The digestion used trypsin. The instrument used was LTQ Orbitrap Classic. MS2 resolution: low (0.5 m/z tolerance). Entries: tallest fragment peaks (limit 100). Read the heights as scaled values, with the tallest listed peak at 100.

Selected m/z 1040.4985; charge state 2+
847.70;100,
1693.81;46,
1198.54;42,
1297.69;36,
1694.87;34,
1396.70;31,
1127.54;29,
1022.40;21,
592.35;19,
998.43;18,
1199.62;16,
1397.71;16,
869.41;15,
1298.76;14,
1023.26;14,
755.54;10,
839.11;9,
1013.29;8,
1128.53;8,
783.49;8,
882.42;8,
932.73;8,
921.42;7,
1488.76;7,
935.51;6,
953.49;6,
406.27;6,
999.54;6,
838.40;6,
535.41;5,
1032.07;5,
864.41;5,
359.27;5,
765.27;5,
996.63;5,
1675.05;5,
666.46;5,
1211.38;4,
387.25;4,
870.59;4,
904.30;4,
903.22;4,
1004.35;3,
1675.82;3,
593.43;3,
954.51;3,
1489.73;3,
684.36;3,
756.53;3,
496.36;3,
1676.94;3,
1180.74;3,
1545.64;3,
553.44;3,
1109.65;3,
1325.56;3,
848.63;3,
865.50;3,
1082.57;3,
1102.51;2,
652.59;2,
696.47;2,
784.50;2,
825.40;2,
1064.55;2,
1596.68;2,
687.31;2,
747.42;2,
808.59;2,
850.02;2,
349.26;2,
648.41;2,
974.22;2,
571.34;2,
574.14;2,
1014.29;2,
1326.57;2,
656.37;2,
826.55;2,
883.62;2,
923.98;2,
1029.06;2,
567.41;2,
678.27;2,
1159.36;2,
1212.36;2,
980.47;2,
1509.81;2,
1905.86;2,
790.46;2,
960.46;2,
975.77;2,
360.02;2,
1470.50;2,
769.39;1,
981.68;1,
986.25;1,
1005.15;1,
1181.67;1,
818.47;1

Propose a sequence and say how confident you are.
* SEGIPSIVVAEENYGEGSSR (99%)

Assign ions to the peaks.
[(349.26, "y3"), (406.27, "y4"), (535.41, "y5"), (592.35, "y6"), (869.41, "y8"), (998.43, "y9"), (1127.54, "y10"), (1198.54, "y11"), (1297.69, "y12"), (1396.70, "y13"), (1596.68, "y15"), (1693.81, "y16"), (847.70, "y16++"), (932.73, "y18++"), (387.25, "b4"), (571.34, "b6"), (684.36, "b7"), (783.49, "b8"), (882.42, "b9"), (953.49, "b10"), (1082.57, "b11"), (1325.56, "b13"), (1488.76, "b14"), (553.44, "b6-H2O"), (666.46, "b7-H2O"), (864.41, "b9-H2O"), (935.51, "b10-H2O"), (1064.55, "b11-H2O"), (359.27, "a4"), (593.43, "y6 13C"), (784.50, "b8 13C"), (870.59, "y8 13C"), (883.62, "b9 13C"), (954.51, "b10 13C"), (999.54, "y9 13C"), (1128.53, "y10 13C"), (1199.62, "y11 13C"), (1298.76, "y12 13C"), (1326.57, "b13 13C"), (1397.71, "y13 13C"), (1489.73, "b14 13C"), (1694.87, "y16 13C")]

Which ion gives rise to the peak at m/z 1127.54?
Ion: y10. m/z: 1127.54. Corresponds to the last 10 residues (EENYGEGSSR), charge 1+.

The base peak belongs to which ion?
Peak at m/z 847.70, assigned y16++: the last 16 residues (PSIVVAEENYGEGSSR), charge 2+.

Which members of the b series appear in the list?
b4, b6, b7, b8, b9, b10, b11, b13 and b14.